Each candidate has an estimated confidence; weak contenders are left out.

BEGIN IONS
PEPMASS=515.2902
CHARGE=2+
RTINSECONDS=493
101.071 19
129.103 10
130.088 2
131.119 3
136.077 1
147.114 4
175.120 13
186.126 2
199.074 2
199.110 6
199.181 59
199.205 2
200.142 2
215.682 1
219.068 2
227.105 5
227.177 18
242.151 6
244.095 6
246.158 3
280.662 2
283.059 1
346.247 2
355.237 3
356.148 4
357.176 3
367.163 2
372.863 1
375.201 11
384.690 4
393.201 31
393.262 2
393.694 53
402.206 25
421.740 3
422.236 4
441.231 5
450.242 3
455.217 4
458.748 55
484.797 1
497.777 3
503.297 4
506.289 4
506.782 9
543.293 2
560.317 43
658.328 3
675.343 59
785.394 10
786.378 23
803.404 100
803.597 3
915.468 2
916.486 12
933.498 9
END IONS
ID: LLQDGKAER (prob. 99%)
PTMs: none
Formula: C43H76N14O15
Precursor mass error: +4.3 ppm
Matched intensity: 86%
Bonds covered: 7 of 8
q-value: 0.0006
From protein: Cyclic nucleotide-binding domain-containing protein (SAMN02745219_00165, A0A1M6AJ54)
Position in protein: 200-208
Stretches of unproven order: A7-E8
Ion assignments: 101.07 (imm Q) | 175.12 (y1) | 186.13 (internal GK) | 199.18 (a2) | 200.14 (internal KA) | 227.18 (b2) | 242.15 (internal LQ) | 244.10 (internal QD) | 280.66 (y5++) | 355.24 (b3) | 357.18 (internal LQD) | 375.20 (y3) | 393.20 (y7-H2O++) | 393.69 (y7-NH3++) | 402.21 (y7++) | 458.75 (y8++) | 503.30 (y4) | 506.29 (prec-H2O++) | 506.78 (prec-NH3++) | 543.29 (y5-NH3) | 560.32 (y5) | 675.34 (y6) | 785.39 (y7-H2O) | 786.38 (y7-NH3) | 803.40 (y7) | 916.49 (y8)

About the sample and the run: The sample derives from Desulfofundulus sp. TPOSR. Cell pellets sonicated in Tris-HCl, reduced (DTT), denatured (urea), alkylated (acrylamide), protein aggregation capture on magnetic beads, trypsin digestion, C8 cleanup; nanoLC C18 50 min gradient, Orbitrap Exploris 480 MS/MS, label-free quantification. Proteins were subjected to digestion with trypsin. For these measurements the instrument was Orbitrap Exploris 480 and fragmentation was done by HCD.